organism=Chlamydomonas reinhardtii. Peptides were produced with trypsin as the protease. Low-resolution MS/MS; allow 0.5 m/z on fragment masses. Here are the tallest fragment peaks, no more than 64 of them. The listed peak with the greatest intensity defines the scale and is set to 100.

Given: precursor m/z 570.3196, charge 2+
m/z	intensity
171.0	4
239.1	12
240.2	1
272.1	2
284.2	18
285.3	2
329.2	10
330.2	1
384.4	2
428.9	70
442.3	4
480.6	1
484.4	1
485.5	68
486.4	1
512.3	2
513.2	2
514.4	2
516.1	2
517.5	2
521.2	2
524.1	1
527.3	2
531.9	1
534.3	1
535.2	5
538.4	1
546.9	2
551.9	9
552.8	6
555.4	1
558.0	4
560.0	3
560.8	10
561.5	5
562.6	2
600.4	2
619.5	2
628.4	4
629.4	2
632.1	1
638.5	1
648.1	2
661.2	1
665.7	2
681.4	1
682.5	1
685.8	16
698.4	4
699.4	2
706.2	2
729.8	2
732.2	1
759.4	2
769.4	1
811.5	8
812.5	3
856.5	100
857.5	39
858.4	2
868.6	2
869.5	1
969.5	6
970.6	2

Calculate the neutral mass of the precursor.
That works out to 1138.625 Da: (m/z − 1.00728) × 2.

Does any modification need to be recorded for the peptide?
No, none to report.

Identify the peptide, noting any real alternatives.
VALPMWLGPR (near certain)

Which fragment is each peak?
y3: 329.2
y4: 442.3
y5: 628.4
y7: 856.5
y7 2+: 428.9
y8: 969.5
y8 2+: 485.5
b2: 171.0
b3: 284.2
b6: 698.4
b7: 811.5
b8: 868.6
b6 iso1: 699.4
b7 iso1: 812.5
y7 iso1: 857.5
b8 iso1: 869.5
y8 iso1: 970.6

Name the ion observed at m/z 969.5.
The peak at m/z 969.5 is y8: the last 8 residues (LPMWLGPR), charge 1+.

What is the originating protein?
N-acetyltransferase domain-containing protein (CHLRE_07g345750v5, A0A2K3DKW1), residues 428 to 437.